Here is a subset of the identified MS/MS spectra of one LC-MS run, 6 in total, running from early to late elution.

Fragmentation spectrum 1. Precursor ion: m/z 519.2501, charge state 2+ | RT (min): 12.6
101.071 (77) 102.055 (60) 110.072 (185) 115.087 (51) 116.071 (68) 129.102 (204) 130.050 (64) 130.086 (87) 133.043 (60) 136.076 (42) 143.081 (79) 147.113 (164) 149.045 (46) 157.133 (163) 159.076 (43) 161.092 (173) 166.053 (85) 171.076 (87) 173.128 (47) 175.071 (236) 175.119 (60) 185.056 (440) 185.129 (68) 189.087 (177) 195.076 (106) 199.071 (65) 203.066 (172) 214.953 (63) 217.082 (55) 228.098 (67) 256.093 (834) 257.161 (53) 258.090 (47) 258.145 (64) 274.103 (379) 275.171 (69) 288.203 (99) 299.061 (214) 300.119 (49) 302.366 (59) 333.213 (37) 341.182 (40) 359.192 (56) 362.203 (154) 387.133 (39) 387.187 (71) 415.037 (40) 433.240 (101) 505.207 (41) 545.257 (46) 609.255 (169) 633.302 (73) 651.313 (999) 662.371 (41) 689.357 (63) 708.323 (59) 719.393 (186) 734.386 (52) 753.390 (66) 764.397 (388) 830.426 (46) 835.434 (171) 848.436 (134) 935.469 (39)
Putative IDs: {"DSAIMSASQK": 0.99}
Modified residues: none; Chemical formula: C41H72N12O17S; Monoisotopic mass: 1036.4859 Da; Measured neutral mass: 1036.486 Da
Peak identities:
- 101.07: Imm-Q
- 129.10: y1-H2O
- 130.09: y1-NH3
- 147.11: y1
- 157.13: AI-CO internal
- 159.08: SA internal
- 175.07: a2
- 185.06: b2-H2O
- 185.13: AI internal
- 203.07: b2
- 256.09: b3-H2O
- 257.16: y2-H2O
- 258.15: y2-NH3
- 274.10: b3
- 275.17: y2
- 359.19: a4
- 362.20: y3
- 387.19: b4
- 433.24: y4
- 633.30: y6-H2O
- 651.31: y6
- 764.40: y7
- 835.43: y8

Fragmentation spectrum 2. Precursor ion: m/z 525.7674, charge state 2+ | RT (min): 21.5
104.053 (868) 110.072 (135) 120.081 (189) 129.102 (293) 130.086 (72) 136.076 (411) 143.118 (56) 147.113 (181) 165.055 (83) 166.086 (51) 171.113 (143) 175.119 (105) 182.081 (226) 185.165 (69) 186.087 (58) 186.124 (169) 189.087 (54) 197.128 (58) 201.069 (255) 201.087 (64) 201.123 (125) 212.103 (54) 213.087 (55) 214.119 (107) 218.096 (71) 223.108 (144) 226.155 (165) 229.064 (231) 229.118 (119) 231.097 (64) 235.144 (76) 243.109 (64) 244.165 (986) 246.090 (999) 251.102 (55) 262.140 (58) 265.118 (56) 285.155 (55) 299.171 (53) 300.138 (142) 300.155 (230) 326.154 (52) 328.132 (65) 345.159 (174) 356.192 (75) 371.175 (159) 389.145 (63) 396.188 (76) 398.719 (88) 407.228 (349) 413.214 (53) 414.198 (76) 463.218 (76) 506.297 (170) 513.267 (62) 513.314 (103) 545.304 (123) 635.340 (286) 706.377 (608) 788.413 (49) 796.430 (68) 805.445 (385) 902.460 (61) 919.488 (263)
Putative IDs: {"MNVAEVYPK": 0.99}
Modified residues: none; Chemical formula: C47H75N11O14S; Monoisotopic mass: 1049.5216 Da; Measured neutral mass: 1049.520 Da
Peak identities:
- 104.05: Imm-M
- 129.10: y1-H2O
- 130.09: y1-NH3
- 136.08: Imm-Y
- 143.12: VA-CO internal
- 147.11: y1
- 171.11: VA internal
- 186.12: NV-CO internal
- 201.09: AE internal
- 201.12: EV-CO internal
- 214.12: NV internal
- 218.10: a2
- 226.16: y2-H2O
- 229.06: b2-NH3
- 229.12: EV internal
- 244.17: y2
- 246.09: b2
- 285.16: NVA internal
- 300.16: VAE internal
- 328.13: b3-NH3
- 345.16: b3
- 407.23: y3
- 414.20: NVAE internal
- 463.22: AEVY internal
- 506.30: y4
- 635.34: y5
- 706.38: y6
- 788.41: y7-NH3
- 805.45: y7
- 902.46: y8-NH3
- 919.49: y8

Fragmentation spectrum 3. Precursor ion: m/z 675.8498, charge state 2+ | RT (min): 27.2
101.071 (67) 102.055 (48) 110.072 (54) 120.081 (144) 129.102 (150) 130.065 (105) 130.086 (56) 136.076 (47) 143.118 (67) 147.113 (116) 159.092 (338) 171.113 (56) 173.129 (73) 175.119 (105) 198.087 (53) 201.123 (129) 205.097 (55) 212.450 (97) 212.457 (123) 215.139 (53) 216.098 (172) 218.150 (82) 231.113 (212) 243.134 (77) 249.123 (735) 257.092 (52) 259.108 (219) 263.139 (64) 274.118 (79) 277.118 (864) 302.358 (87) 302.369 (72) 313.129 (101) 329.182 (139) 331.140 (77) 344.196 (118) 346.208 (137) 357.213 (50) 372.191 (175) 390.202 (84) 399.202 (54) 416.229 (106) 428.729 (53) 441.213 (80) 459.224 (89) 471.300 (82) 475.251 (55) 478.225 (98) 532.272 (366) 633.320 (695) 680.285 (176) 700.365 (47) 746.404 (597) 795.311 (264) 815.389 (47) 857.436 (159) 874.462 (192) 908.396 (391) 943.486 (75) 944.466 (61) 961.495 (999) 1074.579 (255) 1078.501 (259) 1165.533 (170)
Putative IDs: {"EFISQLTGEQAK": 0.99}
Modified residues: none; Chemical formula: C59H95N15O21; Monoisotopic mass: 1349.6827 Da; Measured neutral mass: 1349.685 Da
Peak identities:
- 101.07: Imm-Q
- 102.06: a1
- 120.08: Imm-F
- 129.10: y1-H2O
- 130.09: y1-NH3
- 147.11: y1
- 198.09: SQ-H2O internal
- 201.12: y2-NH3
- 215.14: LT internal
- 216.10: SQ internal
- 218.15: y2
- 249.12: a2
- 259.11: b2-H2O
- 277.12: b2
- 329.18: y3-NH3
- 346.21: y3
- 372.19: b3-H2O
- 390.20: b3
- 428.73: y8-H2O²⁺
- 459.22: b4-H2O
- 475.25: y4
- 532.27: y5
- 633.32: y6
- 700.37: b6-H2O
- 746.40: y7
- 857.44: y8-NH3
- 874.46: y8
- 943.49: y9-H2O
- 944.47: y9-NH3
- 961.50: y9
- 1074.58: y10

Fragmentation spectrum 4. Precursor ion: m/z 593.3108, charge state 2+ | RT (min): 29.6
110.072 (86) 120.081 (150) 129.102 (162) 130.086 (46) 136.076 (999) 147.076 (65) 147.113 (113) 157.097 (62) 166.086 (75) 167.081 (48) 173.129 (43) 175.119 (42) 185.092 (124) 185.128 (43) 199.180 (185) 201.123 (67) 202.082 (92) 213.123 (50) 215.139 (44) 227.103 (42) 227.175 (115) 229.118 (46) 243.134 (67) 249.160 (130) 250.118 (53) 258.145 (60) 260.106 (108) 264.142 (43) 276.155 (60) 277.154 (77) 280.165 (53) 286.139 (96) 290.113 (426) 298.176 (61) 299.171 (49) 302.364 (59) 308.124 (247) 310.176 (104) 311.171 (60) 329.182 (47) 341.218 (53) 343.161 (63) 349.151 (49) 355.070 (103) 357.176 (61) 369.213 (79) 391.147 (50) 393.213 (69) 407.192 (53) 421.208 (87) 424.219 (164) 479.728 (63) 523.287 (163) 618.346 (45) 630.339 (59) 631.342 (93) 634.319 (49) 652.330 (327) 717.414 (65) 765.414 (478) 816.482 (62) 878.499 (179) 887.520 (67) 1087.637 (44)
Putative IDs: {"GSYLIEVNYK": 0.99}
Modified residues: none; Chemical formula: C55H84N12O17; Monoisotopic mass: 1184.6077 Da; Measured neutral mass: 1184.607 Da
Peak identities:
- 129.10: y1-H2O
- 130.09: y1-NH3
- 136.08: Imm-Y
- 147.11: y1
- 199.18: LI-CO internal
- 201.12: EV-CO internal
- 215.14: IE-CO internal
- 227.18: LI internal
- 229.12: EV internal
- 243.13: IE internal
- 249.16: YL-CO internal
- 277.15: YL internal
- 290.11: b3-H2O
- 308.12: b3
- 310.18: y2
- 343.16: EVN internal
- 393.21: a4
- 407.19: y3-NH3
- 421.21: b4
- 424.22: y3
- 523.29: y4
- 634.32: y5-H2O
- 652.33: y5
- 765.41: y6
- 878.50: y7

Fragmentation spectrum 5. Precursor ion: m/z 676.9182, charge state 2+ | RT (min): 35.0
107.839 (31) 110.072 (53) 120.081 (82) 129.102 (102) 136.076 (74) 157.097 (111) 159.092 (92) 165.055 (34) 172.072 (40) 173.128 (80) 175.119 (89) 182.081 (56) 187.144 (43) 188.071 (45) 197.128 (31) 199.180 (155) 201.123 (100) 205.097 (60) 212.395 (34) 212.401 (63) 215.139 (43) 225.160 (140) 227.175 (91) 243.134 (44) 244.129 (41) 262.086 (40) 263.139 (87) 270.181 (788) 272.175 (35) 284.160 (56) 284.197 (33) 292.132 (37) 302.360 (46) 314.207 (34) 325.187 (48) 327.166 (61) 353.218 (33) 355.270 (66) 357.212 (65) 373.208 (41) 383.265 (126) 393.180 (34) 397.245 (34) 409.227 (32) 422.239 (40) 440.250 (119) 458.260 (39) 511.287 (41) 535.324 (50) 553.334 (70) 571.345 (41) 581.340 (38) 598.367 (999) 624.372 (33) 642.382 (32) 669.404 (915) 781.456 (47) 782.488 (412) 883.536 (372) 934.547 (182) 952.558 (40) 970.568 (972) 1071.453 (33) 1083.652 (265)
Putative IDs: {"GVIISTLAPGAVVR": 0.99}
Modified residues: none; Chemical formula: C61H109N17O17; Monoisotopic mass: 1351.8187 Da; Measured neutral mass: 1351.822 Da
Peak identities:
- 129.10: a2
- 157.10: b2
- 173.13: IS-CO internal
- 175.12: y1
- 187.14: TL-CO internal
- 197.13: TL-H2O internal
- 199.18: II-CO internal
- 201.12: IS internal
- 215.14: TL internal
- 227.18: II internal
- 270.18: b3
- 314.21: IIS internal
- 325.19: PGAV internal
- 355.27: a4
- 373.21: STLA internal
- 383.27: b4
- 553.33: b6-H2O
- 571.35: b6
- 581.34: y6-NH3
- 598.37: y6
- 669.40: y7
- 782.49: y8
- 883.54: y9
- 952.56: y10-H2O
- 970.57: y10
- 1083.65: y11

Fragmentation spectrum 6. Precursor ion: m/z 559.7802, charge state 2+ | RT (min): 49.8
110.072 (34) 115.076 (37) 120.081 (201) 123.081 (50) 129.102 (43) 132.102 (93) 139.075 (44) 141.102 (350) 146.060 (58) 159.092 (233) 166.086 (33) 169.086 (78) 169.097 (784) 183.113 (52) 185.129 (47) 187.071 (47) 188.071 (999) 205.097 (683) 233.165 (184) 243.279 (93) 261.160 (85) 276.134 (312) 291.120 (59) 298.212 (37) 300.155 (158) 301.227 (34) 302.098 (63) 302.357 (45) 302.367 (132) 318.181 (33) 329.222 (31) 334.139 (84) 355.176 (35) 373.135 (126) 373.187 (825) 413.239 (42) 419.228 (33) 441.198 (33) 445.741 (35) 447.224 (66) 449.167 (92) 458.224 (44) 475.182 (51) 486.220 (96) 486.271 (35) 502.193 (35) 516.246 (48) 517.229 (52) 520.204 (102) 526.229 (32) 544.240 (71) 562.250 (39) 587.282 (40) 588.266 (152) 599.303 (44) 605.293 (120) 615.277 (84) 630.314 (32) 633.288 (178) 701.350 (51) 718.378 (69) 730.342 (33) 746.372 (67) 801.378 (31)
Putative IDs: {"LFGEDAIPAW": 0.99}
Modified residues: none; Chemical formula: C54H75N11O15; Monoisotopic mass: 1117.5444 Da; Measured neutral mass: 1117.546 Da
Peak identities:
- 120.08: Imm-F
- 159.09: Imm-W
- 205.10: y1
- 233.17: a2
- 261.16: b2
- 276.13: y2
- 300.16: DAI internal
- 302.10: GED internal
- 318.18: b3
- 334.14: FGE internal
- 355.18: y3-H2O
- 373.14: GEDA internal
- 373.19: y3
- 419.23: a4
- 447.22: b4
- 449.17: FGED internal
- 486.27: y4
- 544.24: b5-H2O
- 562.25: b5
- 605.29: a6
- 615.28: b6-H2O
- 633.29: b6
- 718.38: a7
- 746.37: b7
- 801.38: y7

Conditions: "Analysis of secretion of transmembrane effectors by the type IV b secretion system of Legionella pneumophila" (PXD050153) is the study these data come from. The sample is from Legionella pneumophila. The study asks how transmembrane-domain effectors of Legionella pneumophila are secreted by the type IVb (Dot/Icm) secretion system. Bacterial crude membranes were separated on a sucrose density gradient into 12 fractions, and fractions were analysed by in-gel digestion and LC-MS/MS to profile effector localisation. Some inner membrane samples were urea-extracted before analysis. Sucrose gradient membrane fractionation into 12 fractions, optional 8 M urea extraction, SDS-PAGE, in-gel trypsin/chymotrypsin digestion; Easy-nLC 1200 reversed phase 57 or 87 min gradient, Q Exactive HF data-dependent HCD. The sample was digested using trypsin. Spectra were acquired by HCD fragmentation.